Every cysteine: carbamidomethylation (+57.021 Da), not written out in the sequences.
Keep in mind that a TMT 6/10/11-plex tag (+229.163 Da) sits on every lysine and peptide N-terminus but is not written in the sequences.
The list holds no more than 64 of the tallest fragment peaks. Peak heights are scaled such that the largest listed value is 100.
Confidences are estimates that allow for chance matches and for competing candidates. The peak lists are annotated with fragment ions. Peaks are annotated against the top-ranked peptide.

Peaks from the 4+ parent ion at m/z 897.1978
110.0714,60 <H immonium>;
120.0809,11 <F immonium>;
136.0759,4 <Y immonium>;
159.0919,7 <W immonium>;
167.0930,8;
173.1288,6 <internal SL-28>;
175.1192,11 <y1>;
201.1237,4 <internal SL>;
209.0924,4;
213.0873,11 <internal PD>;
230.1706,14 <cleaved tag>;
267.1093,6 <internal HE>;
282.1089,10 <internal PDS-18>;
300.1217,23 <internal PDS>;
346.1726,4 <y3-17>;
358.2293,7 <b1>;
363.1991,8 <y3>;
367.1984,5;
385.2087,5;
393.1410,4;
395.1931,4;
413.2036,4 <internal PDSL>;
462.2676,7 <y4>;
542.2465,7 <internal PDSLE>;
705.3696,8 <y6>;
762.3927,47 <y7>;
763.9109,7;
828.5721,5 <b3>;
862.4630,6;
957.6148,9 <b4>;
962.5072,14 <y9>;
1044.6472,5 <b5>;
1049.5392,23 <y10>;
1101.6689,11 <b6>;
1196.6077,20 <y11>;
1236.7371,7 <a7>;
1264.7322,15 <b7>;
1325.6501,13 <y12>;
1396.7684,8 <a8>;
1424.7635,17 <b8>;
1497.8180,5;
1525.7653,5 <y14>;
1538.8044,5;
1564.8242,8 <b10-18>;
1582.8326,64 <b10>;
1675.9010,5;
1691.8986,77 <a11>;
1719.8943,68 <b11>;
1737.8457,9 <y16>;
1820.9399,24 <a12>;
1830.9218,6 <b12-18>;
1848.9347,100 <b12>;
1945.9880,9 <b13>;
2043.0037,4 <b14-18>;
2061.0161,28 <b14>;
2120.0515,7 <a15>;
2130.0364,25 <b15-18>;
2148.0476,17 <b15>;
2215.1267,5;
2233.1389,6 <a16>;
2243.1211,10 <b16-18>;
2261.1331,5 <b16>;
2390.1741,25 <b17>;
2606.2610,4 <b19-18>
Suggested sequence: QLKESGYCTGHEPDSLEFSTVGGWVSTR
Estimated probability: 99%
Elemental formula: C151[13C]8H243N39[15N]2O51S
Error: +0.3 ppm
Intensity explained: 94%
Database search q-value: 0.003
Protein: Alkyldihydroxyacetonephosphate synthase, peroxisomal (AGPS, O00116)
Position in protein: 290-317
Neutral mass: 3584.762 Da

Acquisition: In terms of species, the sample is from Homo sapiens. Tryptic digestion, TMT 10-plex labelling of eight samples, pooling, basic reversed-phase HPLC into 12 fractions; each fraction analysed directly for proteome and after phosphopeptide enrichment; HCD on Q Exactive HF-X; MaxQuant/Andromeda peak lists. Conditions of this sample: strain: iPSC line with NKX2-1 GFP and SFTPC tdTomato reporters; material: iPSC-derived alveolar epithelial type 2 cells; genotype: doxycycline-inducible KRAS G12D in AAVS1; extract: whole proteome; tmt mix: doxycycline vs vehicle. The sample was digested using trypsin. The data come from Q Exactive HF-X. These are deconvoluted peaks, so an ion of higher charge, the precursor included, can appear at its 1+ m/z.